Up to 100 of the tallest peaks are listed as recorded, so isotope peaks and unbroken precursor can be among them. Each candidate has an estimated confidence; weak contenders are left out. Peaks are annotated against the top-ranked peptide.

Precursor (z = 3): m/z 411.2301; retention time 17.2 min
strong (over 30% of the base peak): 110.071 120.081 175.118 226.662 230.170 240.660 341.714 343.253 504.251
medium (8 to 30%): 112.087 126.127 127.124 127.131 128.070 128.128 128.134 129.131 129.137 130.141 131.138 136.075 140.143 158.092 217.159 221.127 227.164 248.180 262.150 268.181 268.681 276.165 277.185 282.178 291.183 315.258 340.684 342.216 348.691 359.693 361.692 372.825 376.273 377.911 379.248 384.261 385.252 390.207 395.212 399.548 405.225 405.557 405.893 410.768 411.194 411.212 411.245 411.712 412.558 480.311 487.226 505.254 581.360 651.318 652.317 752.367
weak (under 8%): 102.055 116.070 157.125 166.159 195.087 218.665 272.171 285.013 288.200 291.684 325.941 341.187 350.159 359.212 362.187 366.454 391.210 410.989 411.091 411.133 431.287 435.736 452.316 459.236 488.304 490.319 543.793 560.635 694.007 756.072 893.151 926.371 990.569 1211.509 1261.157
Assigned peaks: 110.071 is Imm-H, 112.087 is Imm-R-NH3, 120.081 is Imm-F, 126.127 is tag reporter, 127.124 is tag reporter, 127.131 is tag reporter, 128.128 is tag reporter, 128.134 is tag reporter, 129.131 is tag reporter, 129.137 is tag reporter, 130.141 is tag reporter, 131.138 is tag reporter, 158.092 is y1-NH3, 175.118 is y1, 230.170 is tag ion, 240.660 is b2^2, 262.150 is y2, 282.178 is b3-H2O^2, 291.183 is b3^2, 291.684 is b3^2+i, 315.258 is a1, 343.253 is b1, 390.207 is y3, 391.210 is y3+i, 405.225 is precursor-H2O^3, 405.557 is precursor-H2O^3+i, 405.893 is precursor-H2O^3+2i, 452.316 is a2, 480.311 is b2, 487.226 is y4-NH3, 504.251 is y4, 505.254 is y4+i, 581.360 is b3, 651.318 is y5, 652.317 is y5+i, 752.367 is y6
Match: [TMT6plex]-IHTFNQSR (confident, 99%)
Formula: C51[13C]4H87N16[15N]O15; Monoisotopic mass: 1230.6672 Da; Precursor error: +1.0 ppm; Intensity explained: 54%; Bonds covered: 7 of 7; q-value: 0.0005; Neutral mass: 1230.668 Da

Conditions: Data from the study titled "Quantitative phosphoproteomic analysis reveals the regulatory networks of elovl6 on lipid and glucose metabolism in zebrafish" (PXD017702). Species sampled: Danio rerio. Cleaved with trypsin. Which instrument and fragmentation? Q Exactive Plus and HCD.